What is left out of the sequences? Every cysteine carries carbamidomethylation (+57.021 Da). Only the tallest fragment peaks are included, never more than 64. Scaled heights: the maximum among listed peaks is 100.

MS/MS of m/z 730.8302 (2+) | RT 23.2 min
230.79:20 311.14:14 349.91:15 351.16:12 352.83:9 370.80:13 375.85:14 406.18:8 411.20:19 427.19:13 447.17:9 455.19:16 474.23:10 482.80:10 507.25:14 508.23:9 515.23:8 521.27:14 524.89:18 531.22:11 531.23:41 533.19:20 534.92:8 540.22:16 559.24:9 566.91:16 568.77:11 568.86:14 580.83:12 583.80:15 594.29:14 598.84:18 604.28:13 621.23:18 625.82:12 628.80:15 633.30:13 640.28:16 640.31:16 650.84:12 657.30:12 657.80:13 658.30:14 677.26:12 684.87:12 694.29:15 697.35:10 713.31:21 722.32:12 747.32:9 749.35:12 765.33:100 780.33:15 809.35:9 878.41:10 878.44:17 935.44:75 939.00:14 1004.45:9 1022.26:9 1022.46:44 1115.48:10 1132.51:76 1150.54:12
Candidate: FYQSGLAYCHSK
Probability correct: 99%
Elemental formula: C66H93N17O19S
Calculated mass: 1459.6554 Da
Precursor error: -6.6 ppm
Cleavages seen: 8 of 11
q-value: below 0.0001
Protein match: NADP-retinol dehydrogenase (RDH11, A0AAA9T8I6)
Observed mass: 1459.646 Da
Order not fixed by the main ion series: C9-K12
Peak annotations:
765.33 y6
1132.51 y10-H2O
935.44 y8
1022.46 y9
531.23 y4
411.20 a3
694.29 y5
311.14 b2
658.30 y11^2+2i
657.80 y11^2+i
677.26 y5-NH3
722.32 precursor-NH3^2
749.35 b7-H2O
1150.54 y10
657.30 y11^2
878.41 y7
508.23 b4-H2O
747.32 y6-H2O
1004.45 y9-H2O

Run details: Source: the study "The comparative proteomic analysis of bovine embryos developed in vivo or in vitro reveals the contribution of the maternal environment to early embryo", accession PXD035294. The origin of the sample is Bos taurus. The study compares the proteome of bovine embryos developed in vivo (recovered from superovulated, inseminated donors) with embryos produced in vitro, to assess the maternal contribution to early development. Pools of 4 grade-1 embryos at five stages (4-6 cell, 8-12 cell, morula, compact morula, blastocyst) were analysed by label-free quantitative nanoLC-MS/MS, with 3-4 pools per origin and stage. Recorded for this sample: material: pool of 4 embryos; time: 8-12 cell stage. The digesting enzyme was trypsin. Instrument = timsTOF.